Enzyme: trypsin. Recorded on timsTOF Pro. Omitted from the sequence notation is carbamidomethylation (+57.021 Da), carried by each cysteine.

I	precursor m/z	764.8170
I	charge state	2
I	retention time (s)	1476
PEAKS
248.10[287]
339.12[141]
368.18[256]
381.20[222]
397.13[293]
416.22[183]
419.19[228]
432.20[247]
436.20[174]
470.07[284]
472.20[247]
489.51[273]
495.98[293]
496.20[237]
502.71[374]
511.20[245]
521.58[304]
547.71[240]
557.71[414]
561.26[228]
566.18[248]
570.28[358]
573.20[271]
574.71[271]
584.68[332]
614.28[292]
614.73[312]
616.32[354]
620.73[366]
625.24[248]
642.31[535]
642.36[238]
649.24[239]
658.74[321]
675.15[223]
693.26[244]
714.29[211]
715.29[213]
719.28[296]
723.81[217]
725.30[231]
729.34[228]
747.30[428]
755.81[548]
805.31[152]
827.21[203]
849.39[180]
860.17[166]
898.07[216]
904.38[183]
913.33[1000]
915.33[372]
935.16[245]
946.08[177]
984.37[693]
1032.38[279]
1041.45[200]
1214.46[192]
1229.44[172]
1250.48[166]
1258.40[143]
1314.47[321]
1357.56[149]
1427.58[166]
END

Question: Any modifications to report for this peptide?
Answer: Yes, it is modified: oxidation on M10.

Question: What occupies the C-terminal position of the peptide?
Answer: Residue: lysine (K).

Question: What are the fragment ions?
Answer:
- y7, 913.33
- y8, 984.37
- precursor-18(2+), 755.81
- y11, 1314.47
- y5, 625.24
- y4-64, 432.20
- y9-18(2+), 547.71
- y11-17(2+), 649.24
- y4, 496.20
- y12(2+), 714.29
- b8, 904.38
- y11-64, 1250.48
- y12, 1427.58

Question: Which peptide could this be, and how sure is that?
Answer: TLSDQACQEM[+15.9949]DSK (0.99)

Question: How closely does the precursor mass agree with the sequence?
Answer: Computed m/z 764.8163, giving +0.9 ppm error.

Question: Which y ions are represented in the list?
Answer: y4, y5, y7, y8, y11 and y12.

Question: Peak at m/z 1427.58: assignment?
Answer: That's y12 at m/z 1427.58, in other words the last 12 residues (LSDQACQEMDSK), charge 1+.